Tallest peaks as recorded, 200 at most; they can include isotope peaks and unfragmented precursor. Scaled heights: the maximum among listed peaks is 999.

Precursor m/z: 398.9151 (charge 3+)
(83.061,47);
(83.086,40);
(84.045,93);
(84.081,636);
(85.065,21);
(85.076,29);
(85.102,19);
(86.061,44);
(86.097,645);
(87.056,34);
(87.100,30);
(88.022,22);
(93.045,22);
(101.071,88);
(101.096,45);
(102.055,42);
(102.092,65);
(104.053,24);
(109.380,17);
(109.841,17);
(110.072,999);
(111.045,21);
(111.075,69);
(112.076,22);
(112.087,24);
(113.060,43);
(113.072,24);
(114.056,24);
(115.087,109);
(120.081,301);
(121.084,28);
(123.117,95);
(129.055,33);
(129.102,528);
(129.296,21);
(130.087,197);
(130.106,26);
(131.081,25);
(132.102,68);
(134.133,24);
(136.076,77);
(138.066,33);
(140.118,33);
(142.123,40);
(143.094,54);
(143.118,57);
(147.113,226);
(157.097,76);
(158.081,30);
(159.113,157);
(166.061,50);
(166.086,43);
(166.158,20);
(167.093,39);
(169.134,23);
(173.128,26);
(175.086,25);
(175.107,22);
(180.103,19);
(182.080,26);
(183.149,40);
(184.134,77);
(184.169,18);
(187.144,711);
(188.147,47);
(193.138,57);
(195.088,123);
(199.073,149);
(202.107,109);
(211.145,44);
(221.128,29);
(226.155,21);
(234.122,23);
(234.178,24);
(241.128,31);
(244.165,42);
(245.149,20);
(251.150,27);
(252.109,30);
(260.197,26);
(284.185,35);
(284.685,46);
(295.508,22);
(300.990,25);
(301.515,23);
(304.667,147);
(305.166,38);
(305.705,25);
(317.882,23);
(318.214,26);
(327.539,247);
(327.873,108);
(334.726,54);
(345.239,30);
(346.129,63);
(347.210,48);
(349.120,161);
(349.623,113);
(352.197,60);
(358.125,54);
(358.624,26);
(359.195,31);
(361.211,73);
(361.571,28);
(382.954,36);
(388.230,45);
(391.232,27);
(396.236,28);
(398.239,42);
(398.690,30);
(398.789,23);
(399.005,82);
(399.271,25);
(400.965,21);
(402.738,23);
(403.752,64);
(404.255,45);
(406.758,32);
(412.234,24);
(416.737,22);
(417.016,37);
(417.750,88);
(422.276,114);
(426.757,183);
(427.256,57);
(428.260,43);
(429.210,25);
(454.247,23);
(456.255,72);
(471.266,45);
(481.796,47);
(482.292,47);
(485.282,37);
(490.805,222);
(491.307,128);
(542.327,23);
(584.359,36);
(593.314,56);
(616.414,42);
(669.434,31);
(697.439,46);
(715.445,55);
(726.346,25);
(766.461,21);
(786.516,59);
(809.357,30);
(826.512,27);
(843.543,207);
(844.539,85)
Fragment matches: 84.081 -> immonium K-NH3, 86.097 -> immonium L/I, 87.100 -> immonium L/I isotope, 110.072 -> immonium H, 111.075 -> immonium H isotope, 112.087 -> immonium R-NH3, 129.102 -> y1-H2O, 130.087 -> y1-NH3, 130.106 -> y1-H2O isotope, 147.113 -> y1, 187.144 -> y3++, 252.109 -> HGG internal, 260.197 -> y2, 327.539 -> y9+++, 327.873 -> y9+++ isotope, 352.197 -> b3, 422.276 -> y8++, 481.796 -> y9-H2O++, 482.292 -> y9-NH3++, 490.805 -> y9++, 491.307 -> y9++ isotope, 616.414 -> y5, 786.516 -> y7, 826.512 -> y8-NH3, 843.543 -> y8, 844.539 -> y8 isotope
Call: TIHGGLSRILK [high]
Elemental formula: C53H95N17O14
Explained intensity: 49%
Bond coverage: 7 of 10
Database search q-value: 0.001
Protein's organism: Homo sapiens
Observed mass: 1193.723 Da

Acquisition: Species: Homo sapiens. Sample conditions: material: kidney tumour tissue; clinical group: renal cell carcinoma; extract: HLA class I immunopeptides (W6/32 immunoprecipitation); fraction: 3. No protease step here; the peptides were measured undigested. What were the spectra measured on? Q Exactive HF.